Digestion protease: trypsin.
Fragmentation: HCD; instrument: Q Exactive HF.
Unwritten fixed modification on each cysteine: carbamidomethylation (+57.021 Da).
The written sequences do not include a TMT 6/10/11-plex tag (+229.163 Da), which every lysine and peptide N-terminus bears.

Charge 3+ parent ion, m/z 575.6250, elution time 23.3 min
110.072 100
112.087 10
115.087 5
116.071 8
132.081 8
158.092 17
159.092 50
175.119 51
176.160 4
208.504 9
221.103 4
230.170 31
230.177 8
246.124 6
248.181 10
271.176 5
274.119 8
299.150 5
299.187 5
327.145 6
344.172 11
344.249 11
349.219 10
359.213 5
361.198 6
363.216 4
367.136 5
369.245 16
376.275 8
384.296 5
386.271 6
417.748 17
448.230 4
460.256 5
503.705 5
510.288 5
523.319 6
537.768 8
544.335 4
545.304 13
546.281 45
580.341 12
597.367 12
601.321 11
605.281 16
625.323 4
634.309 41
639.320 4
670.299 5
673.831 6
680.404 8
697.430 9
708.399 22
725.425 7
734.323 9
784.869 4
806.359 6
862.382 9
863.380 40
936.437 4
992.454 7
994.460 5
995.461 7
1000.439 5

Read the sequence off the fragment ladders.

The neutral mass of the precursor (m/z 575.6250, 3+) is 1723.853 Da.

From a start of water plus a proton (19.018), the y ions read from the C-terminal end:
y1 175.119: +156.101 = R
y2 361.198: +186.079 = W
y3 448.230: +87.032 = S
y4 634.309: +186.079 = W
y6 806.359: +172.050 = maybe D + G; order not shown
y7 863.380: +57.021 = G
y8 1000.439: +137.059 = H
Step from the last y ion to MH+: 724.42 = a gap, left open

b ladder from the N-terminus, baseline proton = 1.007:
b1 386.271: +385.264 = R with the terminal +229.16
b(n) 597.367: +211.096 = maybe N + P; order not shown
b(n) 725.425: +128.058 = Q

Together the steps give R{211.096}QHG{172.050}WSWR, with each open stretch written as its mass.

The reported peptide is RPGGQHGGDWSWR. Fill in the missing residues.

The gap of 211.096 is PGG, calculated 211.096.
The gap of 172.050 is GD, calculated 172.048.
Its calculated mass is 1723.849 Da, and the precursor gives 1723.853.

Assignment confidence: 99%
Ions assigned: imm(H) = 110.072 | imm(R-NH3) = 112.087 | y1-NH3 = 158.092 | imm(W) = 159.092 | y1 = 175.119 | whole tag = 230.170 | int. WS-CO = 246.124 | int. WS = 274.119 | b4^2 = 299.187 | y2-NH3 = 344.172 | y2 = 361.198 | b5^2 = 363.216 | int. HGGD = 367.136 | b1 = 386.271 | y3 = 448.230 | b7^2 = 460.256 | b3-NH3 = 523.319 | b9-NH3^2 = 537.768 | b9^2 = 546.281 | b4-NH3 = 580.341 | b4 = 597.367 | y4 = 634.309 | b10^2 = 639.320 | y12^2 = 670.299 | b11-H2O^2 = 673.831 | a5 = 697.430 | b5-NH3 = 708.399 | b5 = 725.425 | y6 = 806.359 | y7 = 863.380 | y8 = 1000.439